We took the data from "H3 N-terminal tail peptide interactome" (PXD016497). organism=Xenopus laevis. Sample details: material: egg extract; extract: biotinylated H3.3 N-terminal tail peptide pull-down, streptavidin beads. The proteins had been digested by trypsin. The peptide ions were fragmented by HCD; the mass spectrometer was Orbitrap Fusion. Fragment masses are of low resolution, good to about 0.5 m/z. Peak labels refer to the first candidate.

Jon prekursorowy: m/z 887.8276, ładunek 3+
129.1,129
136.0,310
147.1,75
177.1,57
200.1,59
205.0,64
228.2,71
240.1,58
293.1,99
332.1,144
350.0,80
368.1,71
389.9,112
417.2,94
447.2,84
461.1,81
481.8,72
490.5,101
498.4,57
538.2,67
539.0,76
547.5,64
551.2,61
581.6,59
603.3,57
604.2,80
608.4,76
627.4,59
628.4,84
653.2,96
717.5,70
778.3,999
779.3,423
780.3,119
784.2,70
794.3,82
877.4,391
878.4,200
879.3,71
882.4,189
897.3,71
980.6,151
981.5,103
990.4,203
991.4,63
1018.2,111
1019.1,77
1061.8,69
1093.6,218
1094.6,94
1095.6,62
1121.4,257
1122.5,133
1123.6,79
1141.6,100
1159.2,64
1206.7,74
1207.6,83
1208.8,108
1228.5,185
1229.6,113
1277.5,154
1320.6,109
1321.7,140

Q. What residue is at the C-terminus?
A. Residue: lysine (K).

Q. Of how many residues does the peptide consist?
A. Number of residues: 25.

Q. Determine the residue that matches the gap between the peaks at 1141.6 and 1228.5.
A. The gap comes to 86.9. The residue that fits is serine (S), residue mass 87.0.

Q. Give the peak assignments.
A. {"y1 +K": 147.1, "y4 +GNV": 417.2, "y6 +PL": 627.4, "y11": 1141.6, "y12 +S": 1228.5, "b5": 551.2, "b7 +QD": 794.3, "b8 2+ +V": 447.2, "b9 +S": 980.6, "b10 +L": 1093.6, "b10 2+": 547.5, "b11 +L": 1206.7, "b12 +N": 1320.6, "b13 2+ +I": 717.5, "b19 2+": 1018.2, "b23 2+": 1208.8, "y1-H2O": 129.1, "y2-H2O": 228.2, "b9 M+1": 981.5, "b10 M+1": 1094.6, "y12 M+1": 1229.6}

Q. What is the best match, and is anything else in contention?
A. [+42.0106]-AAPLRQDVSLLNISGSQKNPLGNVK
Assignment confidence: firm
Close rivals: none found

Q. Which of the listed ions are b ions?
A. b5, b7, b8, b9, b10, b11, b12, b13, b19 and b23.

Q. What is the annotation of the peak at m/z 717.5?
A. The ion observed at m/z 717.5 is b13 2+. It represents the first 13 residues (AAPLRQDVSLLNI), charge 2+.

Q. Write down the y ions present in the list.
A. y1, y4, y6, y11 and y12.